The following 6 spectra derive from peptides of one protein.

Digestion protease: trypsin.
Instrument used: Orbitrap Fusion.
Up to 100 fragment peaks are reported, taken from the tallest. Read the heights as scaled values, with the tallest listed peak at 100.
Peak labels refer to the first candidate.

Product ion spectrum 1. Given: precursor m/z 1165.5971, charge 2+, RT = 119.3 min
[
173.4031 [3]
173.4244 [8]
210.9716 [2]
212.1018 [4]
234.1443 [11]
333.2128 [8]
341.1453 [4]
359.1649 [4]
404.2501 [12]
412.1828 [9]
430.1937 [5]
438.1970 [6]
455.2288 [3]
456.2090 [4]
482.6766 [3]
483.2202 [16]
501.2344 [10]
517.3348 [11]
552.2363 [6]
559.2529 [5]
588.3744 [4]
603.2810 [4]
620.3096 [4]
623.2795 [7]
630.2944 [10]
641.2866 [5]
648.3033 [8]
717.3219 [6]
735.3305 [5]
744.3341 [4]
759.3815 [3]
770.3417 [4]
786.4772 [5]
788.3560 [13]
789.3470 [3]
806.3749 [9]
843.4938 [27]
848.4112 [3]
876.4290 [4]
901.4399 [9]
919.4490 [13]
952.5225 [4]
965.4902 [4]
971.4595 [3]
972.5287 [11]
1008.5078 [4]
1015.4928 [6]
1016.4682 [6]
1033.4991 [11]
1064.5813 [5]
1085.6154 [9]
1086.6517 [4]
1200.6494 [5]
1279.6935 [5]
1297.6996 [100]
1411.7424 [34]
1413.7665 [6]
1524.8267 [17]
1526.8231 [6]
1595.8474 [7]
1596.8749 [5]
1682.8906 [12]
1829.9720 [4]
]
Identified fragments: 234.14 (y_2) | 333.21 (y_3) | 404.25 (y_4) | 517.33 (y_5) | 588.37 (y_6) | 786.48 (y_8) | 843.49 (y_9) | 972.53 (y_10) | 1085.62 (y_11) | 1200.65 (y_12) | 1297.70 (y_13) | 1411.74 (y_14) | 1524.83 (y_15) | 1595.85 (y_16) | 1682.89 (y_17) | 1829.97 (y_18) | 430.19 (b_5) | 501.23 (b_6) | 648.30 (b_7) | 735.33 (b_8) | 806.37 (b_9) | 919.45 (b_10) | 1033.50 (b_11) | 1279.69 (y_13-H2O) | 412.18 (b_5-H2O) | 483.22 (b_6-H2O) | 630.29 (b_7-H2O) | 717.32 (b_8-H2O) | 788.36 (b_9-H2O) | 901.44 (b_10-H2O) | 1015.49 (b_11-H2O) | 1016.47 (b_11-NH3) | 212.10 (int(NP))
Proposed sequence: AAEGTAFSALNPDLEGPTALAVSK, 0.99

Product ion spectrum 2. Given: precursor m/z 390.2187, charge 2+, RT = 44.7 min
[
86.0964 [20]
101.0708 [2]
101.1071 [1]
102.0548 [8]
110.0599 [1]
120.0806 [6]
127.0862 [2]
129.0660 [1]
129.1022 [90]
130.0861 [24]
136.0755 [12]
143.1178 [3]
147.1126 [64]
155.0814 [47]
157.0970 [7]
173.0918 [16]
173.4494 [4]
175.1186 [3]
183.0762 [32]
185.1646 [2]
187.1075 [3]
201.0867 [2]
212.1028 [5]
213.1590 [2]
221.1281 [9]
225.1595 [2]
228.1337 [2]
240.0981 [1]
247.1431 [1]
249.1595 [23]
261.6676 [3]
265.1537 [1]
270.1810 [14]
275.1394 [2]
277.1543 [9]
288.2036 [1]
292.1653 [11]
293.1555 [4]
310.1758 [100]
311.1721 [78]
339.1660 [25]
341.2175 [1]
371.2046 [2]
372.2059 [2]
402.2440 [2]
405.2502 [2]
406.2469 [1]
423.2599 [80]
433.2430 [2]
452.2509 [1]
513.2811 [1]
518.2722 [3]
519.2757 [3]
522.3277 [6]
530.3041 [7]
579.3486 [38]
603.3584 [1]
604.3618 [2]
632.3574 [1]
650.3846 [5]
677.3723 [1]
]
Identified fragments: 147.11 (y_1) | 310.18 (y_2) | 423.26 (y_3) | 522.33 (y_4) | 261.67 (y_4^2+) | 579.35 (y_5) | 650.38 (y_6) | 201.09 (b_2) | 129.10 (y_1-H2O) | 130.09 (y_1-NH3) | 292.17 (y_2-H2O) | 405.25 (y_3-H2O) | 183.08 (b_2-H2O) | 240.10 (b_3-H2O) | 339.17 (b_4-H2O) | 452.25 (b_5-H2O) | 102.05 (a_1) | 173.09 (a_2) | 101.07 (int(AG-CO)) | 129.07 (int(AG)) | 157.10 (int(GV)) | 185.16 (int(VI-CO)) | 213.16 (int(VI)) | 228.13 (int(AGV)) | 249.16 (int(IY-CO)) | 270.18 (int(GVI)) | 277.15 (int(IY)) | 341.22 (int(AGVI)) | 433.24 (int(GVIY)) | 86.10 (imm. L/I) | 101.11 (imm. K) | 136.08 (imm. Y)
Proposed sequence: EAGVIYK, 0.99

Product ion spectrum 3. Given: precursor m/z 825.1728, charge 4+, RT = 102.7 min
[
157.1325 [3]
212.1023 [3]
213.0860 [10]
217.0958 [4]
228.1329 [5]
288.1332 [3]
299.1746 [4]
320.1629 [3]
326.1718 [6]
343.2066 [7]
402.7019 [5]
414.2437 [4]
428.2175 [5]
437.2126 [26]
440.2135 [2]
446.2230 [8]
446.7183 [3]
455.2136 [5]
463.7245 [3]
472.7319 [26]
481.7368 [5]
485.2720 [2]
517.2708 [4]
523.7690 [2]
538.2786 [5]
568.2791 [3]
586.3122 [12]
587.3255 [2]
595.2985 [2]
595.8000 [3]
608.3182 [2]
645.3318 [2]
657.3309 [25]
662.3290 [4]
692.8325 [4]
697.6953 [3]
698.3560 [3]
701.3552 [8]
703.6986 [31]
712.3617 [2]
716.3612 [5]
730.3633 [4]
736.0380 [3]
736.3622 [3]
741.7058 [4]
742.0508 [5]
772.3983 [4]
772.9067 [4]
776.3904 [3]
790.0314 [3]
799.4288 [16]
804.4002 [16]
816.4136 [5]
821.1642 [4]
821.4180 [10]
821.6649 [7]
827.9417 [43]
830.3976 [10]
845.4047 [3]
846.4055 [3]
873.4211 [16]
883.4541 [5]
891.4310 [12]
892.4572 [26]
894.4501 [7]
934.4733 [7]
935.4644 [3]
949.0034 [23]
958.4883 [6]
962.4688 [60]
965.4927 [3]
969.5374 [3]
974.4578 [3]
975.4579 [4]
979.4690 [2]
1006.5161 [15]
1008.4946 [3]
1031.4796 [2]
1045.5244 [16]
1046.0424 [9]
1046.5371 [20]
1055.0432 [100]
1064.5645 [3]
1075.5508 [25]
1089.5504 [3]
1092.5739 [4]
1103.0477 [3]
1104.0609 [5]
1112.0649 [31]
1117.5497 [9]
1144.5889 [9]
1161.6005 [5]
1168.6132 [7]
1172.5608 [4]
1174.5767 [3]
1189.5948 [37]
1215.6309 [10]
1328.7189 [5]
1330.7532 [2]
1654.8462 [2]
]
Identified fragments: 343.21 (y_3) | 414.24 (y_4) | 701.36 (y_7) | 830.40 (y_8) | 958.49 (y_9) | 1045.52 (y_10) | 1144.59 (y_11) | 1215.63 (y_12) | 608.32 (y_12^2+) | 1328.72 (y_13) | 799.43 (y_16^2+) | 827.94 (y_17^2+) | 892.46 (y_18^2+) | 949.00 (y_19^2+) | 1006.52 (y_20^2+) | 1055.04 (y_21^2+) | 703.70 (y_21^3+) | 1112.06 (y_22^2+) | 741.71 (y_22^3+) | 1168.61 (y_23^2+) | 657.33 (b_7) | 804.40 (b_8) | 402.70 (b_8^2+) | 891.43 (b_9) | 446.22 (b_9^2+) | 962.47 (b_10) | 481.74 (b_10^2+) | 1075.55 (b_11) | 538.28 (b_11^2+) | 1189.59 (b_12) | 595.30 (b_12^2+) | 883.45 (y_18-H2O^2+) | 1046.04 (y_21-H2O^2+) | 1046.54 (y_21-NH3^2+) | 1103.05 (y_22-H2O^2+) | 568.28 (b_6-H2O) | 320.16 (b_7-H2O^2+) | 873.42 (b_9-H2O) | 437.21 (b_9-H2O^2+) | 472.73 (b_10-H2O^2+) | 1172.56 (b_12-NH3) | 692.83 (b_14-NH3^2+) | 934.47 (a_10) | 1161.60 (a_12) | 212.10 (int(NP)) | 213.09 (int(PD)) | 228.13 (int(LN)) | 326.17 (int(PDL)) | 440.21 (int(LNPD)) | 455.21 (int(PDLE)) | 595.80 (b_12^2+ iso1)
Proposed sequence: RAAEGTAFSALNPDLEGPTALAVSKEDATAPAR, 0.99

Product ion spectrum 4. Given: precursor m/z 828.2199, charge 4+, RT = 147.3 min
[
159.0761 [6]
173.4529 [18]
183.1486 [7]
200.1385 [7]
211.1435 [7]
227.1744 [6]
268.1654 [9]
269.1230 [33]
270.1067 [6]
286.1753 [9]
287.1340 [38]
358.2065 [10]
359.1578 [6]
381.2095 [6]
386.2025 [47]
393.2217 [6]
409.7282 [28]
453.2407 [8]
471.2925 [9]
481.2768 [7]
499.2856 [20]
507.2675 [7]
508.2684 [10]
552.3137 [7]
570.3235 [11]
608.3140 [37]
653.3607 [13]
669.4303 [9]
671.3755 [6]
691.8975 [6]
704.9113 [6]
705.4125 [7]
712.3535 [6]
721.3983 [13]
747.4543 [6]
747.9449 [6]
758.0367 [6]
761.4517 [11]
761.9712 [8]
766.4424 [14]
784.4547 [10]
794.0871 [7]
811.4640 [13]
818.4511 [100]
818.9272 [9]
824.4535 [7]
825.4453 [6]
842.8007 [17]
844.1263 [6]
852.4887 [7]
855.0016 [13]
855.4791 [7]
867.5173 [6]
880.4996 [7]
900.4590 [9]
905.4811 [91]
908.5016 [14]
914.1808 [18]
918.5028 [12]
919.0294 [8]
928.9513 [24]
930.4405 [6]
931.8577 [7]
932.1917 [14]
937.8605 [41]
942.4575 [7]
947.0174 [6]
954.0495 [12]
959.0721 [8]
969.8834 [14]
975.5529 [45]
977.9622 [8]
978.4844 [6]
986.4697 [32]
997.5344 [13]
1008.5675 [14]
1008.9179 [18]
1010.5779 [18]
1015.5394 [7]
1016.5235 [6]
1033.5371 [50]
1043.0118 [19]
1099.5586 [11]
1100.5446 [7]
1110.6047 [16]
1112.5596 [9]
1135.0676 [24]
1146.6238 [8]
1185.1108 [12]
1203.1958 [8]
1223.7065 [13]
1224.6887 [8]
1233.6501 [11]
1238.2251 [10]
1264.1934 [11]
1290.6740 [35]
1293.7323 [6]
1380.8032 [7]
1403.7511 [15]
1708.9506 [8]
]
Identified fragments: 393.22 (y_3) | 507.27 (y_4) | 608.31 (y_5) | 721.40 (y_6) | 818.45 (y_7) | 409.73 (y_7^2+) | 905.48 (y_8) | 453.24 (y_8^2+) | 1033.54 (y_9) | 1146.62 (y_10) | 1233.65 (y_11) | 1290.67 (y_12) | 1403.75 (y_13) | 842.80 (y_23^3+) | 880.50 (y_24^3+) | 914.18 (y_25^3+) | 937.86 (y_26^3+) | 975.55 (y_27^3+) | 1008.57 (y_28^3+) | 159.08 (b_2) | 287.13 (b_3) | 386.20 (b_4) | 499.29 (b_5) | 570.32 (b_6) | 671.38 (b_7) | 784.45 (b_8) | 954.05 (b_18^2+) | 1203.20 (b_23^2+) | 1015.54 (y_9-H2O) | 508.27 (y_9-H2O^2+) | 269.12 (b_3-H2O) | 270.11 (b_3-NH3) | 481.28 (b_5-H2O) | 552.31 (b_6-H2O) | 653.36 (b_7-H2O) | 766.44 (b_8-H2O) | 824.45 (b_16-H2O^2+) | 358.21 (a_4) | 471.29 (a_5) | 183.15 (int(IP-CO)) | 211.14 (int(IP)) | 227.17 (int(LL)) | 268.17 (int(IAT-H2O)) | 286.18 (int(IAT))
Proposed sequence: GTQVIATIPSREELLGKLLGSIQSPITNFAR, 0.99

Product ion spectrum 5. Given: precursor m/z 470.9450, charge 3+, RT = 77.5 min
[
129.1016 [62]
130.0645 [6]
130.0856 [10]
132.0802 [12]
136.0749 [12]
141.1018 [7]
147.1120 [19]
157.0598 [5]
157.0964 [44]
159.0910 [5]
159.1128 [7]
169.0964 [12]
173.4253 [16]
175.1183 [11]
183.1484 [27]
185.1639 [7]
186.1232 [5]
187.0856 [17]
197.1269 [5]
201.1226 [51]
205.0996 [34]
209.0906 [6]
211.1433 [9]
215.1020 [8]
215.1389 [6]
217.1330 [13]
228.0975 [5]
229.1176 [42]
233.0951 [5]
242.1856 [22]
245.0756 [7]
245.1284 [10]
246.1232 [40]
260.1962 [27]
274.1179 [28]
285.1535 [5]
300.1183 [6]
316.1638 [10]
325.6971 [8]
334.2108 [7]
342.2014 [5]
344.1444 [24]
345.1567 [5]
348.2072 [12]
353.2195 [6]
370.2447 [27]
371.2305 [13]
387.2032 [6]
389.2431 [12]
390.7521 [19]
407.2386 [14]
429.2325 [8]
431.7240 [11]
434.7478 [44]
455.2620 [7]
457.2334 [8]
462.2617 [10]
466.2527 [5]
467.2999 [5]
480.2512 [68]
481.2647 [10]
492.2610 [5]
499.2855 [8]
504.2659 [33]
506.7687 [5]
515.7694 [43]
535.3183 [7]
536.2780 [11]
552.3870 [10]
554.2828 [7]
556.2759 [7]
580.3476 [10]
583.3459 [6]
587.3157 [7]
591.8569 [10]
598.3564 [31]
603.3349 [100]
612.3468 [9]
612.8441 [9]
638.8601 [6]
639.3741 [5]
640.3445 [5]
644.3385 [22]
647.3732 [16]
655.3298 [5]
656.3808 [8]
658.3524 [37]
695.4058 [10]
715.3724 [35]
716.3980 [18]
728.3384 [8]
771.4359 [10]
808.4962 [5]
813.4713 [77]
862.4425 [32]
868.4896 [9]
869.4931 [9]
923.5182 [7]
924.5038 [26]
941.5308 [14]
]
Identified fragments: 147.11 (y_1) | 260.20 (y_2) | 389.24 (y_3) | 504.27 (y_4) | 603.33 (y_5) | 813.47 (y_7) | 407.24 (y_7^2+) | 941.53 (y_8) | 535.32 (y_9^2+) | 591.86 (y_10^2+) | 656.38 (y_11^2+) | 229.12 (b_2) | 342.20 (b_3) | 598.36 (b_5) | 695.41 (b_6) | 348.21 (b_6^2+) | 808.50 (b_7) | 129.10 (y_1-H2O) | 130.09 (y_1-NH3) | 242.19 (y_2-H2O) | 371.23 (y_3-H2O) | 923.52 (y_8-H2O) | 924.50 (y_8-NH3) | 462.26 (y_8-H2O^2+) | 583.35 (y_10-NH3^2+) | 647.37 (y_11-H2O^2+) | 580.35 (b_5-H2O) | 201.12 (a_2) | 344.14 (int(VDE)) | 370.24 (int(LKQ)) | 467.30 (int(LKQP)) | 499.29 (int(ELKQ)) | 554.28 (int(PIVDE))
Proposed sequence: VELKQPIVDEIK, 0.99

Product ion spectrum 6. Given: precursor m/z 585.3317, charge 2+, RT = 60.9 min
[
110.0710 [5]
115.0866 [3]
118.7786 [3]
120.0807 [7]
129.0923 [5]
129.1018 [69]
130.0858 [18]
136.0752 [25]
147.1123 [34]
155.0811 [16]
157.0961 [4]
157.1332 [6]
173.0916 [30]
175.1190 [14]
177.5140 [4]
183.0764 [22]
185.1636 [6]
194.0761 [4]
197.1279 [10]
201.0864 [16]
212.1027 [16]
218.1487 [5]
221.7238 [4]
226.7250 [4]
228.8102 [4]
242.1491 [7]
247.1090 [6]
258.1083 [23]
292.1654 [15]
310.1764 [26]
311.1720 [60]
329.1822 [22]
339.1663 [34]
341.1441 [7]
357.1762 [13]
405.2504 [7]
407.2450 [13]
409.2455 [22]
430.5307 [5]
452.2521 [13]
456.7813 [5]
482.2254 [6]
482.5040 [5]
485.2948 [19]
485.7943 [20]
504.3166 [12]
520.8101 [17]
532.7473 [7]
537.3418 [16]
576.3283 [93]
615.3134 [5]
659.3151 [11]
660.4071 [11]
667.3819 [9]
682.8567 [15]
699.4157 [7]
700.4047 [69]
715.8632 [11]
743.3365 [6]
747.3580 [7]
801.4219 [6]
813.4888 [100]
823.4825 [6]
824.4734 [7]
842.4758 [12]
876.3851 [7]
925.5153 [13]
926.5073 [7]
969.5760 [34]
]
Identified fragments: 147.11 (y_1) | 310.18 (y_2) | 409.25 (y_3) | 537.34 (y_4) | 700.40 (y_5) | 813.49 (y_6) | 407.25 (y_6^2+) | 456.78 (y_7^2+) | 969.58 (y_8) | 485.29 (y_8^2+) | 520.81 (y_9^2+) | 201.09 (b_2) | 258.11 (b_3) | 357.18 (b_4) | 129.10 (y_1-H2O) | 130.09 (y_1-NH3) | 292.17 (y_2-H2O) | 183.08 (b_2-H2O) | 339.17 (b_4-H2O) | 452.25 (b_5-H2O) | 615.31 (b_6-H2O) | 842.48 (b_8-H2O) | 173.09 (a_2) | 329.18 (a_4) | 576.33 (precursor-H2O^2+) | 157.10 (int(GV)) | 405.25 (int(IYK)) | 504.32 (int(VIYK)) | 136.08 (imm. Y) | 485.79 (y_8^2+ iso1)
Proposed sequence: EAGVIYKVYK, 0.99

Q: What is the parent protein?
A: Large ribosomal subunit protein uL10 (rplJ, C0DBQ7, [Clostridium] asparagiforme).

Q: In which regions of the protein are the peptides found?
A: VELKQPIVDEIK (4-15), EAGVIYK (46-52), EAGVIYKVYK (46-55), RAAEGTAFSALNPDLEGPTALAVSKEDATAPAR (61-93), AAEGTAFSALNPDLEGPTALAVSK (62-85), GTQVIATIPSREELLGKLLGSIQSPITNFAR (121-151).

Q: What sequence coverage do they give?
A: 86 of 166 residues; coverage 52%.